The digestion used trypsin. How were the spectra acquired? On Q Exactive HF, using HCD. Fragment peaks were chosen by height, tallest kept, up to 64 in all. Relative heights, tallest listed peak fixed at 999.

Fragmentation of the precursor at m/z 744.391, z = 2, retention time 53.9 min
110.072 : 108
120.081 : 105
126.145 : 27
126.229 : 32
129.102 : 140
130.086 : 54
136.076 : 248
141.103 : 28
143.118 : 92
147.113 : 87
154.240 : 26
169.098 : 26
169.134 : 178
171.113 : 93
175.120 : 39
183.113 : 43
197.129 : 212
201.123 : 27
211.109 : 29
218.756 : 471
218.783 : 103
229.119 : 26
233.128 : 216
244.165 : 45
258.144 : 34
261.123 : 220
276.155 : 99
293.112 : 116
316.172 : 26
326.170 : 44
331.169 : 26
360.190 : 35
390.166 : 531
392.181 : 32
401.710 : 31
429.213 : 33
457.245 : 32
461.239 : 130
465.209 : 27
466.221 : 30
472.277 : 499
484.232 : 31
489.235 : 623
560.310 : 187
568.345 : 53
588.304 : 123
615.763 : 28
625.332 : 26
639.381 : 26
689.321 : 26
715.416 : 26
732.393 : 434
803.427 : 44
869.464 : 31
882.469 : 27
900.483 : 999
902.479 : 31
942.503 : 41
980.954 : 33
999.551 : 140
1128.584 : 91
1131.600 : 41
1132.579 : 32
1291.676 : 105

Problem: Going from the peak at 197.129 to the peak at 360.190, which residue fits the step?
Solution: Delta = 163.061; match: tyrosine (Y) (residue mass 163.063).

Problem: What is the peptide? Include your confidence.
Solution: VPYEVPAPYPVEK, probability 0.99

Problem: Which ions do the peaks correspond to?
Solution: y8 = 900.483, b4 = 489.235, PYE internal = 390.166, y4 = 472.277, y6 = 732.393, imm. Y = 136.076, PY internal = 261.123, PY-CO internal = 233.128, b2 = 197.129, a5 = 560.310, a2 = 169.134, y9 = 999.551, y1-H2O = 129.102, a4 = 461.239, b5 = 588.304, YE internal = 293.112, y2 = 276.155, y10 = 1128.584, y1 = 147.113, y1-NH3 = 130.086, EVP internal = 326.170, y7 = 803.427, b3 = 360.190, y2-H2O = 258.144, PAPY internal = 429.213, YEV internal = 392.181, PYPV internal = 457.245, EV-H2O internal = 211.109, PA-CO internal = 141.103, y8-H2O = 882.469, EV-CO internal = 201.123, PAPYPV internal = 625.332, EV internal = 229.119, PA internal = 169.098

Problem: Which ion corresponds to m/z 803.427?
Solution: m/z 803.427 = y7; the last 7 residues (APYPVEK), charge 1+.

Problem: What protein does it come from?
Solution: RH73259p (Vajk1, Q9V3G8), residues 133 to 145.

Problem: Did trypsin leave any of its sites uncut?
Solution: It has none.